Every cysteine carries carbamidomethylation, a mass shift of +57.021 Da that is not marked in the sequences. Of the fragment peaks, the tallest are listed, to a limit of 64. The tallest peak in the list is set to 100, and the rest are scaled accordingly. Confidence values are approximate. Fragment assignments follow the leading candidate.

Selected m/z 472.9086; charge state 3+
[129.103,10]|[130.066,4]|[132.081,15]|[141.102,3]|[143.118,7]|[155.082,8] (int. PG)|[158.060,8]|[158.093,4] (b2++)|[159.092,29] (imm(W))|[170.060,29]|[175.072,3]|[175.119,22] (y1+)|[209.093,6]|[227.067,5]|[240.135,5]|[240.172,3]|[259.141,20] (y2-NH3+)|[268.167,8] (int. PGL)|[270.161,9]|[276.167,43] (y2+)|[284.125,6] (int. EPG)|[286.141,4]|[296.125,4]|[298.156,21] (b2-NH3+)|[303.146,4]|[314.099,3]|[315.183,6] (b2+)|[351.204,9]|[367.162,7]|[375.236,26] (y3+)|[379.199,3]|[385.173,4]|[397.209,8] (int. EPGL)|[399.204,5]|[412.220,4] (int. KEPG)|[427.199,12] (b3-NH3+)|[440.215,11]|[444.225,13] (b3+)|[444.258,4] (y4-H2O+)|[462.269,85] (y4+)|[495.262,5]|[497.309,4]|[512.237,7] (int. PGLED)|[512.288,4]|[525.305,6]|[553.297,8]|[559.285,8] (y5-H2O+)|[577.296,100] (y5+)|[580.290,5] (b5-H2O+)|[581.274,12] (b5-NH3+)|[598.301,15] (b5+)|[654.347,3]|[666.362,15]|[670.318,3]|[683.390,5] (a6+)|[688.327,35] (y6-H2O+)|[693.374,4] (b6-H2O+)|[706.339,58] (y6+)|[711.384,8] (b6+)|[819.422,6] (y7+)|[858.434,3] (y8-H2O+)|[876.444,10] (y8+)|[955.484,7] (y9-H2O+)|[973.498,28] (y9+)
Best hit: WKEPGLEDSVTR, probability 0.99
Mods: none | Monoisotopic mass: 1415.7045 Da | Mass error: -0.4 ppm | Backbone bonds with an ion: 10 of 11 | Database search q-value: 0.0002 | Source protein: Complex I-B14.7 (nduf-11, Q17512) | Location: 35-46 | Taxon: Caenorhabditis elegans | Precursor neutral mass: 1415.704 Da | Order not shown by the fragments: W1-K2

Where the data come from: The sample under study is from Caenorhabditis elegans. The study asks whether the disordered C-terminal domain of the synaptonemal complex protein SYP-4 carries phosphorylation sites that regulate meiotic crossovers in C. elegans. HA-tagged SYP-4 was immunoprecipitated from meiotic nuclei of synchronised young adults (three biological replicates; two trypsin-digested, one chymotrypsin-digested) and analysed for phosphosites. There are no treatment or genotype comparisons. The sample: strain: syp-4::ha(ie29); gfp::cosa-1(meIs8); genotype: HA-tagged SYP-4, GFP-tagged COSA-1; material: meiotic nuclei from germline; time: young adult (48 hours after L1); medium: peptone-enriched nematode growth medium with E. coli OP50; treatment: bait: anti-HA antibody (SYP-4::HA); extract: anti-HA immunoprecipitation, in-gel digestion. The peptides come from proteins digested with chymotrypsin.